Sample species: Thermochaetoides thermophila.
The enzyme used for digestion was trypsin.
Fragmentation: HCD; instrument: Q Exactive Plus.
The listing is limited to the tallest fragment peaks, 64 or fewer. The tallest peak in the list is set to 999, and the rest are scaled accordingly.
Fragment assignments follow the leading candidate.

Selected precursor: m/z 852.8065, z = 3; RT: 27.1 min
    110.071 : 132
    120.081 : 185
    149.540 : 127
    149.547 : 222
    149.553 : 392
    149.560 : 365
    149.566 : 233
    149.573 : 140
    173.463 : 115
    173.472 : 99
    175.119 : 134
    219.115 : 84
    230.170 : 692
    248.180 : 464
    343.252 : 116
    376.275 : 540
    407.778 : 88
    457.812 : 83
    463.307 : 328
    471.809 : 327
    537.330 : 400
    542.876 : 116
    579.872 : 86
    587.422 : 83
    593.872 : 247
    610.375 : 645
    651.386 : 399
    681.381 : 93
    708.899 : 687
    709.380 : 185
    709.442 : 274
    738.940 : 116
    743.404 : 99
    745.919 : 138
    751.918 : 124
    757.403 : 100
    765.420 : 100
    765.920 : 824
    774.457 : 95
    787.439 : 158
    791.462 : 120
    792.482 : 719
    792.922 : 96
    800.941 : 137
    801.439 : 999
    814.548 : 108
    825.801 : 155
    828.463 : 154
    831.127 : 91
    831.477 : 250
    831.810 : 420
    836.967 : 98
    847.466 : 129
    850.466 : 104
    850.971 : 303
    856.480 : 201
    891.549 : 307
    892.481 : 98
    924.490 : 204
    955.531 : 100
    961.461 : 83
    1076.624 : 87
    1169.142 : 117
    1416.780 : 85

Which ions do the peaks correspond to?
120.081  Imm-F
230.170  whole tag
376.275  y1
407.778  b3^2
463.307  y2
471.809  b4^2
537.330  b5^2
587.422  b1
593.872  b6^2
610.375  y3
651.386  b7^2
708.899  b8^2
709.442  y4
757.403  b9-NH3^2
765.920  b9^2
792.482  y5-CH4SO
792.922  b10-NH3^2
801.439  b10^2
814.548  b3
831.477  precursor-CH4SO^3
831.810  precursor-CH4SO^3 iso1
850.971  b11^2
856.480  y5
891.549  y6-CH4SO
924.490  b12^2
1076.624  y8-CH4SO
1416.780  b8

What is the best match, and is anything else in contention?
1) [TMT6plex]-K[TMT6plex]VQQMIDDNAVM[Oxidation]VFSK[TMT6plex] - 0.99

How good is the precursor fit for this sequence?
The calculated m/z is 852.8093, so the error is -3.3 ppm.

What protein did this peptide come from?
Glutaredoxin domain-containing protein (CTHT_0068860, G0SH63, Chaetomium thermophilum), residues 7 to 22.